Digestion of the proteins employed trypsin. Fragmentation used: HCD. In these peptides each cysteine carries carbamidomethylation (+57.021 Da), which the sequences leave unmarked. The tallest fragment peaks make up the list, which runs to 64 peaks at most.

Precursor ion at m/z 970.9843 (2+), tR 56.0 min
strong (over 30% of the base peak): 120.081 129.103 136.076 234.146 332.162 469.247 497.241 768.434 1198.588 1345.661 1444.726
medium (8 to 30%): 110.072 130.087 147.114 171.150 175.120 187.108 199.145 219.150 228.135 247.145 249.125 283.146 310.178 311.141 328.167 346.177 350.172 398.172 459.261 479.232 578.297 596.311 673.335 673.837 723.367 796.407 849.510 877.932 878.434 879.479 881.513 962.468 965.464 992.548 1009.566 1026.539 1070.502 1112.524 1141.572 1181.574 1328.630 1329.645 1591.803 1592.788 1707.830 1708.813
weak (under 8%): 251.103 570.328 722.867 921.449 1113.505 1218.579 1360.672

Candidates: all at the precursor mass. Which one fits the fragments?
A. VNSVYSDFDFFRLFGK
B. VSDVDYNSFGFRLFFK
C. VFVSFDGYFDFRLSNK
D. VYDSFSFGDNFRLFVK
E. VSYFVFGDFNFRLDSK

The answer is E. Matched b and y ions per candidate: 2 for A, 4 for B, 5 for C, 2 for D and 20 for E.

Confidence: high, 99%
Fragment ions: imm(F) = 120.08, y1-H2O+ = 129.10, y1-NH3+ = 130.09, imm(Y) = 136.08, y1+ = 147.11, b2+ = 187.11, FV-CO internal = 219.15, y2+ = 234.15, FV internal = 247.15, SY internal = 251.10, YF-CO internal = 283.15, YF internal = 311.14, b3-H2O+ = 332.16, b3+ = 350.17, SYF internal = 398.17, a4+ = 469.25, b4-H2O+ = 479.23, b4+ = 497.24, b5-H2O+ = 578.30, b5+ = 596.31, y11++ = 673.34, y11++ iso1 = 673.84, y12++ = 722.87, y12++ iso1 = 723.37, y13++ = 796.41, y14++ = 877.93, y14++ iso1 = 878.43, y7+ = 879.48, y15++ = 921.45, p-NH3++ = 962.47, y8+ = 1026.54, y9+ = 1141.57, y10+ = 1198.59, y11-NH3+ = 1328.63, y11+ = 1345.66, y12+ = 1444.73, y13+ = 1591.80, b13+ = 1592.79, b14+ = 1707.83